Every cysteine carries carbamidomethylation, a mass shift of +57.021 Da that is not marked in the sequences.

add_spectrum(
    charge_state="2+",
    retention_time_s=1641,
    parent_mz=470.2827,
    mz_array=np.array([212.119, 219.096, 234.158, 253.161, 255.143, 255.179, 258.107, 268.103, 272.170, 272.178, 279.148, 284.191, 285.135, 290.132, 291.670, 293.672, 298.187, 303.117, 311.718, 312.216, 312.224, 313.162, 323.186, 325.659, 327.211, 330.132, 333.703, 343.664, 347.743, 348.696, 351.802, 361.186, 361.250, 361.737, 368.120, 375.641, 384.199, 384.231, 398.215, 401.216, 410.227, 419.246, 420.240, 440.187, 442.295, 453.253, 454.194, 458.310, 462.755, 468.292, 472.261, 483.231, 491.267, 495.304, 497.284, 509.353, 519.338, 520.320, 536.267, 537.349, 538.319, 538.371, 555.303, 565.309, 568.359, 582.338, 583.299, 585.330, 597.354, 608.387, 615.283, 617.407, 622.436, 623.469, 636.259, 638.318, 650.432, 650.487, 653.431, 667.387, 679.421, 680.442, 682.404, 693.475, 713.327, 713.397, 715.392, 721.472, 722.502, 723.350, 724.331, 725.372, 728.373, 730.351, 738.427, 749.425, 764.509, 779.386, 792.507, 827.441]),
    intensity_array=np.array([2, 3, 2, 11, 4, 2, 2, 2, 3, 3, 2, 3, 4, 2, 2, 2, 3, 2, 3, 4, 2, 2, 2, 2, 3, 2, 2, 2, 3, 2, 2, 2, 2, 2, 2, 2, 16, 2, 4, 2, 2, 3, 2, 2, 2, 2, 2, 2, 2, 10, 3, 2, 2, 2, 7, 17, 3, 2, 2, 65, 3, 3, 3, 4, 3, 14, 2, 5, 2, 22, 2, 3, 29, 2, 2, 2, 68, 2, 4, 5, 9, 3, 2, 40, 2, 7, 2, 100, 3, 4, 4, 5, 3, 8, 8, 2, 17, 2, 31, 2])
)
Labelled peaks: 219.10 = y2, 253.16 = b2-NH3, 290.13 = y3, 327.21 = b3, 509.35 = a5, 519.34 = b5-H2O, 520.32 = b5-NH3, 537.35 = b5, 622.44 = a6, 650.43 = b6, 693.48 = a7, 721.47 = b7, 764.51 = a8, 792.51 = b8
ID: IRGPIIAAE
How sure: 0.95
Runners-up: none
Modifications: none; Calculated monoisotopic mass: 938.5549 Da; Explained intensity: 58%; Cleavages seen: 5 of 8; Protein's organism: Caulobacter vibrioides; Peptide ends: one end was not made by the enzyme

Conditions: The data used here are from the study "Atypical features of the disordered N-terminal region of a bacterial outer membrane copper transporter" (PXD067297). Source organism: Caulobacter vibrioides NA1000. Enzyme: trypsin. Instrument = timsTOF Pro.